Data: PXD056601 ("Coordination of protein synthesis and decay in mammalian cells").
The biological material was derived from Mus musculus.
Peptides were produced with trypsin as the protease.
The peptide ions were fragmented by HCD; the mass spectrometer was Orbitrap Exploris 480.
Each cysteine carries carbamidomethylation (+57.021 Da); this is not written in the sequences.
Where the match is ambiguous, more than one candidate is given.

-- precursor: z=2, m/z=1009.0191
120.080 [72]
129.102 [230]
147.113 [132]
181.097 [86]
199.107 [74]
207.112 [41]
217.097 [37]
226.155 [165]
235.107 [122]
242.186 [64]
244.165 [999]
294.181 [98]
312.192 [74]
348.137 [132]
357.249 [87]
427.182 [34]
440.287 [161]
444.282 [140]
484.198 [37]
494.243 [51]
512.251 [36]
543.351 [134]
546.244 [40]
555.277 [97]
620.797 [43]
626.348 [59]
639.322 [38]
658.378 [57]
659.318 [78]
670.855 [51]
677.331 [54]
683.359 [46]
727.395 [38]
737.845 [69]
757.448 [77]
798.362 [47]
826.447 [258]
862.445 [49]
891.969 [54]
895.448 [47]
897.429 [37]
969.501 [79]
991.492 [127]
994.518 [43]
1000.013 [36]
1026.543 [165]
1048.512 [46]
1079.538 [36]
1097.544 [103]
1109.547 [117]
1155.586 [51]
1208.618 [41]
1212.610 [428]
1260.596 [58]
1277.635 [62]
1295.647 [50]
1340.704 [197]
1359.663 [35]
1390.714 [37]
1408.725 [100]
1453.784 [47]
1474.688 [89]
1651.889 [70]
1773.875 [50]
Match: FSMPTLKGEGPDVDVSLPK
Estimated probability: 0.99
Modifications: none | Molecular formula: C90H145N21O29S | Mass error: -0.1 ppm | Backbone bonds with an ion: 15 of 18 | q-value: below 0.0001 | Protein: AHNAK nucleoprotein (Ahnak, E9Q616) | Residues: 1133-1151 | Protein's organism: Mus musculus | Observed mass: 2016.024 Da | Residues the ladder does not order: F1-S2, P4-T5, P11-D12
Labelled peaks: 120.080 = immonium F, 129.102 = y1-H2O, 147.113 = y1, 181.097 = PT-H2O internal, 199.107 = PT internal, 207.112 = a2, 217.097 = b2-H2O, 226.155 = y2-H2O, 235.107 = b2, 242.186 = LK internal, 244.165 = y2, 294.181 = PTL-H2O internal, 312.192 = PTL internal, 348.137 = b3-H2O, 357.249 = y3, 427.182 = PDVD internal, 440.287 = PTLK internal, 444.282 = y4, 543.351 = y5, 546.244 = b5-H2O, 626.348 = PTLKGE internal, 658.378 = y6, 659.318 = b6-H2O, 670.855 = y13²⁺, 677.331 = b6, 727.395 = y14²⁺, 737.845 = b14²⁺, 757.448 = y7, 826.447 = y16²⁺, 862.445 = b8, 891.969 = y17²⁺, 991.492 = b9, 1000.013 = precursor-H2O²⁺, 1026.543 = y10, 1048.512 = b10, 1155.586 = y11, 1212.610 = y12, 1260.596 = b12, 1340.704 = y13, 1359.663 = b13, 1453.784 = y14, 1474.688 = b14, 1651.889 = y16, 1773.875 = b17